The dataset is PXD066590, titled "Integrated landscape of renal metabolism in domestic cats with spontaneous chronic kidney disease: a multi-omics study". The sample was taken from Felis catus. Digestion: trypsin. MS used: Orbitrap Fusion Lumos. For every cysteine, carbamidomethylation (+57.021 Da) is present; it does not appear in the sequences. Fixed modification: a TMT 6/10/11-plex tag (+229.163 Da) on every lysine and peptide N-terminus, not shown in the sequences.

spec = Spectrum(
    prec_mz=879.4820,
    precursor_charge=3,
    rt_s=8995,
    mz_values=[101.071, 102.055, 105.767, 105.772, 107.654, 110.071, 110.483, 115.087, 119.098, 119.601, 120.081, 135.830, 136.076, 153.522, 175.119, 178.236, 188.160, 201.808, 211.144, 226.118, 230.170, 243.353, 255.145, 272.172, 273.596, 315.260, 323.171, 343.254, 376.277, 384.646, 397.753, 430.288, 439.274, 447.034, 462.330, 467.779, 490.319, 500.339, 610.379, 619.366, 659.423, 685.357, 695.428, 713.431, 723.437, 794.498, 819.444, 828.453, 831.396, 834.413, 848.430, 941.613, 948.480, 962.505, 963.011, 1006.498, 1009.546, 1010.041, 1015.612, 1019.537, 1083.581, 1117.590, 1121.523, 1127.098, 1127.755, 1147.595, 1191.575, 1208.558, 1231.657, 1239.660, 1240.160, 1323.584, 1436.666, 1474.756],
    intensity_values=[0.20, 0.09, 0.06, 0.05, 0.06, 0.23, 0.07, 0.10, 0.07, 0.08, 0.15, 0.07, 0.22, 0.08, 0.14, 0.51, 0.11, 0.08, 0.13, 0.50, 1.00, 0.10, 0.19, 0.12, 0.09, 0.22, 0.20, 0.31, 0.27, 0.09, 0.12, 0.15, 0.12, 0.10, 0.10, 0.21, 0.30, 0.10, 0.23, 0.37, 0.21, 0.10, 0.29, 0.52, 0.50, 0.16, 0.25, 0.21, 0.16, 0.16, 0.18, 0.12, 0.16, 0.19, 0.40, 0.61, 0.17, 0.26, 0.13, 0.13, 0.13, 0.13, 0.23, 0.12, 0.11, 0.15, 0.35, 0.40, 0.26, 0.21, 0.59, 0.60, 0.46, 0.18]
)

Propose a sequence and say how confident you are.
LFEAEEQDLFKDIQSLPR
Estimated confidence: 0.99
Close rivals: none close

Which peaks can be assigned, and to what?
175.119: y1 | 272.172: y2 | 713.431: y6 | 828.453: y7 | 723.437: y10++ | 1009.546: y15++ | 1147.595: y17++ | 343.254: b1 | 490.319: b2 | 619.366: b3 | 819.444: b5 | 948.480: b6 | 1191.575: b8 | 962.505: b12++ | 1231.657: b17++ | 255.145: y2-NH3 | 695.428: y6-H2O | 1010.041: b13-H2O++ | 1117.590: b15-H2O++ | 315.260: a1 | 462.330: a2 | 101.071: Q immonium | 102.055: E immonium | 120.081: F immonium | 230.170: tag ion | 963.011: b12++ iso1

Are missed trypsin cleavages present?
Yes, 1: after K11.

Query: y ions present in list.
y1, y2, y6, y7, y10, y15 and y17.